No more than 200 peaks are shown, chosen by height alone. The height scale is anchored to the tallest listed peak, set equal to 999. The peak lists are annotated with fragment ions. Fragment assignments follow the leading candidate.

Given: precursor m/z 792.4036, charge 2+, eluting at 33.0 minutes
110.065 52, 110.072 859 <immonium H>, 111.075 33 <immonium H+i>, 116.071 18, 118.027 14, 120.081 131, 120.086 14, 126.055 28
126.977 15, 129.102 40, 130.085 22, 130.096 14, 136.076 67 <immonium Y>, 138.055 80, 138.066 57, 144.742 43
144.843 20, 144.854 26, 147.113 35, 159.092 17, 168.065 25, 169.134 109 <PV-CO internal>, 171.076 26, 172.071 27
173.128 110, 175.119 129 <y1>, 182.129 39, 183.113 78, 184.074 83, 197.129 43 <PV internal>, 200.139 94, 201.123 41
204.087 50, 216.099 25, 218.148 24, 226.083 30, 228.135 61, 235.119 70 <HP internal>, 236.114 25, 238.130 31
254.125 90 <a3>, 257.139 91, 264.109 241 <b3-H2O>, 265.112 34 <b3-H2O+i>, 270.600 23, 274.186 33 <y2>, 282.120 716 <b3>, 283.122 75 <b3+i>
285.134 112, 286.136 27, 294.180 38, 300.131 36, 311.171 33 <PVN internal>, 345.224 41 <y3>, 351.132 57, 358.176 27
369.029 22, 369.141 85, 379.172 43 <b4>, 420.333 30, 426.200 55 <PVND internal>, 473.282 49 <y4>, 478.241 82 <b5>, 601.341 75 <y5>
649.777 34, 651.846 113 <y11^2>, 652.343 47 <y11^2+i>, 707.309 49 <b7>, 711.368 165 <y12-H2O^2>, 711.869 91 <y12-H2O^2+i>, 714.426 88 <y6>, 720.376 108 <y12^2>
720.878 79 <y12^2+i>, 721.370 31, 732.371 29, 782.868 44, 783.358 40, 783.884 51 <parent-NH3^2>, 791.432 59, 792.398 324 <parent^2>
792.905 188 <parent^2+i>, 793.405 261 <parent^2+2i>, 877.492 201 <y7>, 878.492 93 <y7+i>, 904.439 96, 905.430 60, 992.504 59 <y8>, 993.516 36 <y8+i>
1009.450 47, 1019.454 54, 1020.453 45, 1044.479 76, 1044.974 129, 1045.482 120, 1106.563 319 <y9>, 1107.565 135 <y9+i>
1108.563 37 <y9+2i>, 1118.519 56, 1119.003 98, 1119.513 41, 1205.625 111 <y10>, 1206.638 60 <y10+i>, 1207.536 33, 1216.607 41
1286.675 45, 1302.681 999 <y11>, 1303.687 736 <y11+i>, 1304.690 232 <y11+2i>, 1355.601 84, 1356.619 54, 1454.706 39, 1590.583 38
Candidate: SGHPVNDYIQQAVR [99%]
Elemental formula: C68H106N22O22 | Monoisotopic mass: 1582.7852 Da | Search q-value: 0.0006 | Precursor neutral mass: 1582.793 Da | Cleavage: one end was not made by the enzyme | Order taken from the database: S1-G2

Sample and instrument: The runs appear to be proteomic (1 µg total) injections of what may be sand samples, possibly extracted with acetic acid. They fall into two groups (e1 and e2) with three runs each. Cleavage enzyme: trypsin. Fragmentation mode: HCD.